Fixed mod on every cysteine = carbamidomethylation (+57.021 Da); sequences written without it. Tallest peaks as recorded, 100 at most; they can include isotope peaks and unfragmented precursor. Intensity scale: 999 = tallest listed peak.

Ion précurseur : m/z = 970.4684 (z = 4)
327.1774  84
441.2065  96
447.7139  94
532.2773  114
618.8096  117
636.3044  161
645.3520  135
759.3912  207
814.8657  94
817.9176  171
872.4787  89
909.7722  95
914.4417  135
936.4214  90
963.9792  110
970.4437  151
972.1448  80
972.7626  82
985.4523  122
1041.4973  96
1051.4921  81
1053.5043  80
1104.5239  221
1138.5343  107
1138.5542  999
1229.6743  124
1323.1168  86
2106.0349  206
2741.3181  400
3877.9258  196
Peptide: QNFIYSGTQVPPPADASPGGNFYGGGNAEILNLDEIR
Conf.: tentative, 60%
Other possibilities: another sequence or form, tentative, 40%
Ion assignments: [(532.2773, "y4"), (645.3520, "y5"), (759.3912, "y6"), (872.4787, "y7"), (2106.0349, "y20"), (1053.5043, "y20++"), (2741.3181, "y27"), (1138.5542, "b10")]

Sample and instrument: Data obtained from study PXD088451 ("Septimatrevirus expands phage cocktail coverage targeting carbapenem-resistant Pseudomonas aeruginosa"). Digested with trypsin. The experiment used timsTOF HT as its mass spectrometer.